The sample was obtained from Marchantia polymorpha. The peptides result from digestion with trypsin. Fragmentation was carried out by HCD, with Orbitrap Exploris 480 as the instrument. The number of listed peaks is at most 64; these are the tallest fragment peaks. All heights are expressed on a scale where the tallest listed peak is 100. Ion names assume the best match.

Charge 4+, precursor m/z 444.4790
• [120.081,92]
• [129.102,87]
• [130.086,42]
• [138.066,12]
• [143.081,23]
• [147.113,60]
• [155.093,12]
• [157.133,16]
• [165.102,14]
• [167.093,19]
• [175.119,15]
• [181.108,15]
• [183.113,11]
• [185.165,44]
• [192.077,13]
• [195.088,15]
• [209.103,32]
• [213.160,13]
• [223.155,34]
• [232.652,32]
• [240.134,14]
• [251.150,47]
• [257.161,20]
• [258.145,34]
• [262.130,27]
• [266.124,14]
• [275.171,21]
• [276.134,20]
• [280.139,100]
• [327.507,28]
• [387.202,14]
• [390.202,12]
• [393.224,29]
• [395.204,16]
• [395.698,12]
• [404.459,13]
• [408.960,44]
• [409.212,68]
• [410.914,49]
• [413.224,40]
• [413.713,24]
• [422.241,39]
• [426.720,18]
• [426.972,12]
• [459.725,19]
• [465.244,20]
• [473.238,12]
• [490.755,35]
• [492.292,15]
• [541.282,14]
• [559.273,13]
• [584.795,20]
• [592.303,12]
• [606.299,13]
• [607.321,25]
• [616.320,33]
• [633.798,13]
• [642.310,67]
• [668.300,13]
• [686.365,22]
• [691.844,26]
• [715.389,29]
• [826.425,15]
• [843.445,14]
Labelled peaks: 120.081 is Imm-F; 129.102 is y1-H2O; 130.086 is y1-NH3; 143.081 is b2; 147.113 is y1; 167.093 is internal GH-CO; 181.108 is internal AH-CO; 185.165 is internal LV-CO; 195.088 is internal GH; 209.103 is internal AH; 213.160 is internal LV; 223.155 is internal HL-CO; 251.150 is internal HL; 257.161 is y2-H2O; 258.145 is y2-NH3; 262.130 is b3-H2O; 266.124 is internal HQ; 275.171 is y2; 276.134 is internal FQ; 280.139 is b3; 327.507 is y8³⁺; 387.202 is b11³⁺; 390.202 is y10³⁺; 393.224 is b4; 408.960 is y14⁴⁺; 409.212 is y14⁴⁺ isotope; 413.713 is y7-NH3²⁺; 422.241 is y3; 426.720 is y15⁴⁺; 426.972 is y15⁴⁺ isotope; 465.244 is internal HLVD; 490.755 is y8²⁺; 492.292 is b5; 541.282 is y9²⁺; 584.795 is y10²⁺; 592.303 is p³⁺; 607.321 is b6; 616.320 is y5; 633.798 is y11-NH3²⁺; 642.310 is y11²⁺; 691.844 is y12²⁺; 715.389 is y6; 826.425 is y7-NH3; 843.445 is y7
First choice: AAHLVDSTHQVGHFQK
Assignment confidence: confident, 99%
Could also be: none
Error: -2.3 ppm
Share of listed intensity explained: 79%
Bonds covered: 14 of 15
Stretches of unproven order: G12-H13